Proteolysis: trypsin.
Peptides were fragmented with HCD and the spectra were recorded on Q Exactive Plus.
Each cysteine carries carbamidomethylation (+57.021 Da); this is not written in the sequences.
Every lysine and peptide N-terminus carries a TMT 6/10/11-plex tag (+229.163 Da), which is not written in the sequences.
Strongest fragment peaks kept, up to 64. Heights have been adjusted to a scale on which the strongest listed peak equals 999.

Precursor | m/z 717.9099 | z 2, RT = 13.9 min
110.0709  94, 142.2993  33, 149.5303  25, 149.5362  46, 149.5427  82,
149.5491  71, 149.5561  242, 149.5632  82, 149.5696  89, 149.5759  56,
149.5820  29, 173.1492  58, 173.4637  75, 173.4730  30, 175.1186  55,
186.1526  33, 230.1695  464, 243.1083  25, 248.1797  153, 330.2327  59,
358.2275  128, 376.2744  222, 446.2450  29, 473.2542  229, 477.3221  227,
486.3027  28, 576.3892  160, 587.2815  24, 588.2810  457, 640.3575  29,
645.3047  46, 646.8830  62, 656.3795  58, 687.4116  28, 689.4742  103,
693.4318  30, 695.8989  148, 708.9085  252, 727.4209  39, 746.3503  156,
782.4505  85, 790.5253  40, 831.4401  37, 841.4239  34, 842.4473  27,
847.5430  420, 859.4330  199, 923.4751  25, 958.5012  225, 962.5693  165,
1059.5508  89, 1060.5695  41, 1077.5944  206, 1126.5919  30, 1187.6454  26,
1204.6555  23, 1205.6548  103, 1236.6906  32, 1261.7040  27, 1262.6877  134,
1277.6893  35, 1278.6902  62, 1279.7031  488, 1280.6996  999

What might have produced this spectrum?
* QDDGTIVTK: 0.99

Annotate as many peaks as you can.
{"cleaved tag": 230.1695, "b3": 588.2810, "y6": 847.5430, "parent-18(2+)": 708.9085, "b2": 473.2542, "y2": 477.3221, "b7": 958.5012, "y1": 376.2744, "y8": 1077.5944, "b6": 859.4330, "y7": 962.5693, "y3": 576.3892, "b5": 746.3503, "b1": 358.2275, "y4": 689.4742, "b8": 1059.5508, "a1": 330.2327, "b4": 645.3047, "y8-17": 1060.5695, "y5": 790.5253, "a6": 831.4401, "b6-18": 841.4239}

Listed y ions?
y1, y2, y3, y4, y5, y6, y7 and y8.

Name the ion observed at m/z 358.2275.
That peak, m/z 358.2275, is b1: the first residue (Q), charge 1+.